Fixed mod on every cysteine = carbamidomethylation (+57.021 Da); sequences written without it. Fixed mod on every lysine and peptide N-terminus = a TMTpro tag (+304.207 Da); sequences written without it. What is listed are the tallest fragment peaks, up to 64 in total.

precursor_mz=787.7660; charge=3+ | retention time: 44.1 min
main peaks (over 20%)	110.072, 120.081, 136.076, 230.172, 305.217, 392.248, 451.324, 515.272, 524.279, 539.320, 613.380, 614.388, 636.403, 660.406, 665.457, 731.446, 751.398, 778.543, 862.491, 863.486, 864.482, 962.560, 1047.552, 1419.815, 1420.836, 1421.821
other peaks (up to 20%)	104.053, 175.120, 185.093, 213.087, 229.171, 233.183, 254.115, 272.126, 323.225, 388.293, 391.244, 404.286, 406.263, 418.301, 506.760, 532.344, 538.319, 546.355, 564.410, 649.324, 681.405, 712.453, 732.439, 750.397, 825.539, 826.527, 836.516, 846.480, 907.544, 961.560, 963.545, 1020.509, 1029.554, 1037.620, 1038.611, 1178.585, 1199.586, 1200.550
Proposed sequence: NLQADNSMYLASLGQK
Confidence in the match: almost certain
Elemental formula: C90[13C]14H171N23[15N]4O32S | Theoretical neutral mass: 2360.2655 Da | Mass error: +4.5 ppm | Backbone bonds with an ion: 10 of 15 | Source protein: GRIP and coiled-coil domain-containing protein 2 (Gcc2, Q8CHG3) | Organism: Mus musculus | Neutral mass: 2360.276 Da | Residues the ladder does not order: N1-L2, N6-S7, Y9-L10, S12-L13, G14-Q15
Fragment assignments:
M immonium: 104.053
Y immonium: 136.076
cleaved tag: 305.217
y1: 451.324
b2: 532.344
y3: 636.403
b3: 660.406
b4: 731.446
y5: 836.516
b5: 846.480
y6: 907.544
b7-H2O: 1029.554
b7: 1047.552
b8: 1178.585

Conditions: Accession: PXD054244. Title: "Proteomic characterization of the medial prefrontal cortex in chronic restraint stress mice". Biological source: Mus musculus. The sample: material: medial prefrontal cortex. Enzyme: trypsin. The instrument used was Orbitrap Fusion Lumos.